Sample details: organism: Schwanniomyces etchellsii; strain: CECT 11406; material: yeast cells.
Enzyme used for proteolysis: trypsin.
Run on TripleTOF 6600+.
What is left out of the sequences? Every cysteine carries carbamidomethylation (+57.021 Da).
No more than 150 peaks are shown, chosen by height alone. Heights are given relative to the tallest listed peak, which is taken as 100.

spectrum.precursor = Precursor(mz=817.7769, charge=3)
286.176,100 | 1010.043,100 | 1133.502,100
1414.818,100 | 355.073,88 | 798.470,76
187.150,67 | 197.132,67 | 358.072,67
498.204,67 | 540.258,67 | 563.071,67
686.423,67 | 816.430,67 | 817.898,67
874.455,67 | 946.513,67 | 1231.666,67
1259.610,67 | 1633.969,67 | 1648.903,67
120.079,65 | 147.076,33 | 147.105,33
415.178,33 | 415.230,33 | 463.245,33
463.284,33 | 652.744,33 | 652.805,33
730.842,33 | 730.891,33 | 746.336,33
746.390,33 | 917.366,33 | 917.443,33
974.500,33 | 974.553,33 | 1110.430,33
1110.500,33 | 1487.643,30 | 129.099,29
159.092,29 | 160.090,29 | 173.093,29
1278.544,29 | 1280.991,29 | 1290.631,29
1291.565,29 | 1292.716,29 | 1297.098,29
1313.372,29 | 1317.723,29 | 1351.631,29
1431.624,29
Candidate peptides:
* LTAFQELAYIATTTEPDGIKLR	0.90
Mods: none
Elemental formula: C111H179N27O35
Calculated monoisotopic mass: 2450.3057 Da
Intensity explained: 25%
Bond coverage: 6 of 21
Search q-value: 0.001
Observed mass: 2450.309 Da
Fragment annotation:
286.18 b3+
1010.04 y18++
1414.82 y13+
798.47 y7+
197.13 b2-H2O+
874.46 b8+
1648.90 y15+
120.08 F immonium
415.23 b4-H2O+